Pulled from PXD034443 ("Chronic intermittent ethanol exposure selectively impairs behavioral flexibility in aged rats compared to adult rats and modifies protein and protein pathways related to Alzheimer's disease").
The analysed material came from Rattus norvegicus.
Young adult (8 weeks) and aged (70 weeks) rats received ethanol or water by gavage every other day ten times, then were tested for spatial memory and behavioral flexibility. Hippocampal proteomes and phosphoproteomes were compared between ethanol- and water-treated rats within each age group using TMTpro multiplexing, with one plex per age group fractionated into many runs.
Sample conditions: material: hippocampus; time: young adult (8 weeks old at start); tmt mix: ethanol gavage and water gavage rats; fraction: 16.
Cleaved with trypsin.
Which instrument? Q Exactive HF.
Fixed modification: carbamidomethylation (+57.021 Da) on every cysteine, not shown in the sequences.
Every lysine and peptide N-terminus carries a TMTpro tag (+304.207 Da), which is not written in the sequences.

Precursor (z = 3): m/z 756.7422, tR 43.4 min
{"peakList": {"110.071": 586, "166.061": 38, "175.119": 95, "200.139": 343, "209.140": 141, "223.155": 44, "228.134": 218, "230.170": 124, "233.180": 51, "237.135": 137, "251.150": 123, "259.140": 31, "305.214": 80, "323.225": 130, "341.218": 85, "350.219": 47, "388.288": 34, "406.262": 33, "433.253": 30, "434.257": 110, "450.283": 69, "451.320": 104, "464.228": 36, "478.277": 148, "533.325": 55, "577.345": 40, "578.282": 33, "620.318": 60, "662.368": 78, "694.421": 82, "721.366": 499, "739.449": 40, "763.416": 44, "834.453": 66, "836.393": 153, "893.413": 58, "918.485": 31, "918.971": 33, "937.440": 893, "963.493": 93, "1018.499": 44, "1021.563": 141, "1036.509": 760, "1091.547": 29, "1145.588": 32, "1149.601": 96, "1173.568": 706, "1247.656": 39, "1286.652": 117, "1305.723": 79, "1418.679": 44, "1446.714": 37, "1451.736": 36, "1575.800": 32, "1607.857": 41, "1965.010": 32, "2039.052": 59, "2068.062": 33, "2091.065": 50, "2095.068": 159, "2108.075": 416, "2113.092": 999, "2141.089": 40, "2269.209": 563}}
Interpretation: EVETAEQRPTEGWK
Confidence: 0.90
Mods: only the fixed ones; Elemental formula: C87[13C]14H160N22[15N]4O32; Monoisotopic mass: 2267.2043 Da; Cleavages seen: 10 of 13; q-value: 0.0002; Measured neutral mass: 2267.205 Da; Residues the ladder does not order: P9-E11, G12-W13
Explained peaks: 451.320 -> y1 | 694.421 -> y3 | 1021.563 -> y6 | 1305.723 -> y8 | 434.257 -> b1 | 533.325 -> b2 | 662.368 -> b3 | 763.416 -> b4 | 834.453 -> b5 | 963.493 -> b6 | 1091.547 -> b7 | 1247.656 -> b8 | 406.262 -> a1 | 305.214 -> tag ion